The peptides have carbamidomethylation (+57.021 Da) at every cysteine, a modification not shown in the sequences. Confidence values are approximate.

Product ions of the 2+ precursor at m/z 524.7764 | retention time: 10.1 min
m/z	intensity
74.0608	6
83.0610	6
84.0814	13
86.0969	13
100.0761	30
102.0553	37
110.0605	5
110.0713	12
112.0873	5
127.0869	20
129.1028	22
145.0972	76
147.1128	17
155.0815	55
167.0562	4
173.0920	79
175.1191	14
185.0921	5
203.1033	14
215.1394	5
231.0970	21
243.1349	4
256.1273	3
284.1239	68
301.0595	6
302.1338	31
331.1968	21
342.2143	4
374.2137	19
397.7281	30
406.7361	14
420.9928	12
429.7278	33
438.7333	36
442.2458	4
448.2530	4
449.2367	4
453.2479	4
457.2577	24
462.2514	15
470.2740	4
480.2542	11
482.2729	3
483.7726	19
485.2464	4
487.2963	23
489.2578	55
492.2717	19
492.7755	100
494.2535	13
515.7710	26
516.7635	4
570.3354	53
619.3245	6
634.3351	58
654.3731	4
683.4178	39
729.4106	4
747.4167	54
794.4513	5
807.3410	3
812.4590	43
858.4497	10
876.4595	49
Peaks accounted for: 147.1128 -> y1, 331.1968 -> y3, 487.2963 -> y4, 634.3351 -> y5, 747.4167 -> y6, 374.2137 -> y6++, 876.4595 -> y7, 438.7333 -> y7++, 489.2578 -> y8++, 173.0920 -> b2, 302.1338 -> b3, 129.1028 -> y1-H2O, 470.2740 -> y4-NH3, 570.3354 -> y5-CH4SO, 683.4178 -> y6-CH4SO, 729.4106 -> y6-H2O, 342.2143 -> y6-CH4SO++, 812.4590 -> y7-CH4SO, 858.4497 -> y7-H2O, 406.7361 -> y7-CH4SO++, 429.7278 -> y7-H2O++, 457.2577 -> y8-CH4SO++, 480.2542 -> y8-H2O++, 155.0815 -> b2-H2O, 284.1239 -> b3-H2O, 145.0972 -> a2, 492.7755 -> precursor-CH4SO++, 515.7710 -> precursor-H2O++, 185.0921 -> internal PS, 203.1033 -> internal TE-CO, 215.1394 -> internal EI-CO, 231.0970 -> internal TE, 243.1349 -> internal EI, 74.0608 -> immonium T, 84.0814 -> immonium K-NH3, 86.0969 -> immonium L/I, 102.0553 -> immonium E, 112.0873 -> immonium R-NH3
Candidate: ATEIM(+15.99)RPSK
Estimated confidence: 0.99
Monoisotopic mass: 1047.5383 Da
Error: -0.0 ppm
Share of listed intensity explained: 82%
Bonds covered: 7 of 8
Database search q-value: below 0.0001
Measured neutral mass: 1047.538 Da
Residues whose order the peaks leave open: P7-S8

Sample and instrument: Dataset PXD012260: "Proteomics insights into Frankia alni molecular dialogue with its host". Sample species: Frankia alni ACN14a. Recorded for this sample: strain: ACN14a. The proteins underwent trypsin digestion. Which instrument? Q Exactive.